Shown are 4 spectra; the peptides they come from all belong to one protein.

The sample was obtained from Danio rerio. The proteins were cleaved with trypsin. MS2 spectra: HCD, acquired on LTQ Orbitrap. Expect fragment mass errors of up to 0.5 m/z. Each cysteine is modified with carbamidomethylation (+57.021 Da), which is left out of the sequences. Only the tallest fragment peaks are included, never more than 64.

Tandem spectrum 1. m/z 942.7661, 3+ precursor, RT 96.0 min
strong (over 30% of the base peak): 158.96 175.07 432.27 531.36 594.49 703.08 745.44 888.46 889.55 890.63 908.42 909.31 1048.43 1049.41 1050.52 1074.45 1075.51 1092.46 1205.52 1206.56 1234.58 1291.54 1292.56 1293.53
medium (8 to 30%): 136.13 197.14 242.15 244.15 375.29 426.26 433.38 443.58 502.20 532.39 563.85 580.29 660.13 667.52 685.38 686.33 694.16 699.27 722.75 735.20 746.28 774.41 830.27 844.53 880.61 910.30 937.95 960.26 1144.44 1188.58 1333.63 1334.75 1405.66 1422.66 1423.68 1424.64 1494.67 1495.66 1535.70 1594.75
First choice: KGELSDDYPSLQAMGWCNNEVGSLR
ID confidence: very strong
Not ruled out: none found
Fragment ions: 175.07 y1; 375.29 y3; 432.27 y4; 531.36 y5; 774.41 y7; 888.46 y8; 1048.43 y9; 1234.58 y10; 1291.54 y11; 1422.66 y12; 960.26 y17(2+); 745.44 b7; 908.42 b8; 1092.46 b10; 1205.52 b11; 1333.63 b12; 667.52 b12(2+); 703.08 b13(2+); 1535.70 b14; 1074.45 b10-H2O; 1188.58 b11-NH3; 136.13 Y immonium; 158.96 W immonium; 532.39 y5+i; 746.28 b7+i; 889.55 y8+i; 909.31 b8+i; 1049.41 y9+i; 1292.56 y11+i; 1334.75 b12+i

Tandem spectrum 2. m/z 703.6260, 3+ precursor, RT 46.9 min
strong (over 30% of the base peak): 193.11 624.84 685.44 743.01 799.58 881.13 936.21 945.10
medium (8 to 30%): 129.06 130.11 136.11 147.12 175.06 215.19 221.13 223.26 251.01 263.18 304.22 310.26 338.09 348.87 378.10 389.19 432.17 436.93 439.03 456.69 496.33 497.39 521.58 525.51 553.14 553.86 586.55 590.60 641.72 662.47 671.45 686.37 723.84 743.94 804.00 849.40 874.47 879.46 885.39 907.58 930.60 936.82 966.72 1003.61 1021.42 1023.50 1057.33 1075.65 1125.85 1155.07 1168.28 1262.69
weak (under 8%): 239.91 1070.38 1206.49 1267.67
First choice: GYQYIMECDRHCGEYK
ID confidence: very strong
Not ruled out: none found
Fragment ions: 147.12 y1; 310.26 y2; 439.03 y3; 496.33 y4; 743.01 y11(2+); 799.58 y12(2+); 881.13 y13(2+); 945.10 y14(2+); 221.13 b2; 348.87 b3; 885.39 b7; 129.06 y1-H2O; 1206.49 y9-H2O; 193.11 a2; 136.11 Y immonium

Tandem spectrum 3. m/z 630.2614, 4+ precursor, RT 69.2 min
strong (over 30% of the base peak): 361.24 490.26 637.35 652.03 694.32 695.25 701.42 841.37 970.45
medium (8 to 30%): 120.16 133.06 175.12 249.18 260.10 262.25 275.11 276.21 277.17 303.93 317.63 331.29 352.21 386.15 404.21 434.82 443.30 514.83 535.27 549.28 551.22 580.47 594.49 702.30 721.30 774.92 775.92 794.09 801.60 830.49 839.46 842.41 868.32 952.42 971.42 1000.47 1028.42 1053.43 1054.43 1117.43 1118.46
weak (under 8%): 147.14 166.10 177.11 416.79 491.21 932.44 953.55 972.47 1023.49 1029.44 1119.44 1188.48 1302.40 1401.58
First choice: HHEFTSECCNVM[+15.9949]EFGFESVR
ID confidence: very strong
Not ruled out: none found
Fragment ions: 175.12 y1; 361.24 y3; 490.26 y4; 637.35 y5; 694.32 y6; 841.37 y7; 970.45 y8; 1117.43 y9; 275.11 b2; 404.21 b3; 551.22 b4; 868.32 b7; 1028.42 b8; 514.83 b8(2+); 1188.48 b9; 1302.40 b10; 652.03 b10(2+); 1401.58 b11; 701.42 b11(2+); 774.92 b12(2+); 839.46 b13(2+); 952.42 y8-H2O; 386.15 b3-H2O; 721.30 b6-H2O; 830.49 b13-H2O(2+); 932.44 b15-H2O(2+); 434.82 b7(2+) or b10(3+); 120.16 F immonium; 491.21 y4+i; 695.25 y6+i; 842.41 y7+i; 953.55 y8-H2O+i; 971.42 y8+i; 1029.44 b8+i; 1118.46 y9+i

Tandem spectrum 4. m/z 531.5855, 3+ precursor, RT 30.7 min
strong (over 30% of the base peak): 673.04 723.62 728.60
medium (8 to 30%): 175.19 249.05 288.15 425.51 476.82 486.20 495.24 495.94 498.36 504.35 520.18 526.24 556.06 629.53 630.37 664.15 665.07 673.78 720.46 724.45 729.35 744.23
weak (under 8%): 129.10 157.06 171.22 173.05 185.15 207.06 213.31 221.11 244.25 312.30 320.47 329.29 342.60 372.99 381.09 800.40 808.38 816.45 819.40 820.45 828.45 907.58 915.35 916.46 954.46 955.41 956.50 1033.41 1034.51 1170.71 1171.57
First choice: M[+15.9949]TSFRPISCANHR
ID confidence: very strong
Not ruled out: none found
Fragment ions: 175.19 y1; 312.30 y2; 329.29 y5(2+); 744.23 y6; 372.99 y6(2+); 954.46 y8; 556.06 y9(2+); 629.53 y10(2+); 673.04 y11(2+); 723.62 y12(2+); 249.05 b2; 425.51 b7(2+); 221.11 a2

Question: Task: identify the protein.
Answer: Beta-crystallin A4 (cryba4, Q52JI7).

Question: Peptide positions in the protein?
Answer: HHEFTSECCNVMEFGFESVR (26-45), MTSFRPISCANHR (91-103), KGELSDDYPSLQAMGWCNNEVGSLR (119-143), GYQYIMECDRHCGEYK (159-174).

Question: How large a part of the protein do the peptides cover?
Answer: The peptides include 74 of the 196 residues of the protein (38%).